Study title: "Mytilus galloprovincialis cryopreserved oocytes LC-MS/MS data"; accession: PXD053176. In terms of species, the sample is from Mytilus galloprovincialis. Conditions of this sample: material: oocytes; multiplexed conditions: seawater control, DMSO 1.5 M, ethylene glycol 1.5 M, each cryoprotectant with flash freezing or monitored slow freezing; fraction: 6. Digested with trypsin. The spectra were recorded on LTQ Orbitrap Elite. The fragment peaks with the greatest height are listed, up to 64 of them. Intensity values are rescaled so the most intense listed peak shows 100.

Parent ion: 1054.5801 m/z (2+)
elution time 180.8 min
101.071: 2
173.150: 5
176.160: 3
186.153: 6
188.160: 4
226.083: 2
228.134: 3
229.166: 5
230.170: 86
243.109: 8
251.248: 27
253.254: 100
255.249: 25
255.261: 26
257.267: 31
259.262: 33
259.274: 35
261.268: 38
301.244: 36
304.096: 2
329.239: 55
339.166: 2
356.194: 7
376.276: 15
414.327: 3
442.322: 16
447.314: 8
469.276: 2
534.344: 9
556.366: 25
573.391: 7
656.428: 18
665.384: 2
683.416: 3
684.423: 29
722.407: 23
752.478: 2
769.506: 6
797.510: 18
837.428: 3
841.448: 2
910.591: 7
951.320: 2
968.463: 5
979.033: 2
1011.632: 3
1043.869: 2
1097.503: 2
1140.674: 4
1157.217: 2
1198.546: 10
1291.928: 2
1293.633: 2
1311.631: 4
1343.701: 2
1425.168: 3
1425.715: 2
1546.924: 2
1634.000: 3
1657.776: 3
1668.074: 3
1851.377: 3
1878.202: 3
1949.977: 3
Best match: [+229.1629]-VINQLLTEMDGMSAK[+229.1629]
Reliability: confident
Modified residues: a TMT 6/10/11-plex tag on the N-terminus and a TMT 6/10/11-plex tag on K15
Chemical formula: C85[13C]8H160N20[15N]2O28S2
Calculated mass: 2107.1423 Da
Intensity explained: 50%
Bonds covered: 14 of 14
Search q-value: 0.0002
Source protein: Transitional endoplasmic reticulum ATPase (MGAL_10B073396, A0A8B6DJV9)
Residues: 541-555
Measured neutral mass: 2107.146 Da
Residues the ladder does not order: none
Peak labels: 101.071 is imm. Q; 230.170 is tag ion; 301.244 is a1; 304.096 is int MDG; 329.239 is b1; 356.194 is int INQ; 376.276 is y1; 414.327 is a2; 442.322 is b2; 447.314 is y2; 469.276 is int INQL; 534.344 is y3; 556.366 is b3; 656.428 is a4; 665.384 is y4; 684.423 is b4; 722.407 is y5; 769.506 is a5; 797.510 is b5; 837.428 is y6; 910.591 is b6; 968.463 is y7; 1011.632 is b7; 1097.503 is y8; 1140.674 is b8; 1198.546 is y9; 1293.633 is y10-H2O; 1311.631 is y10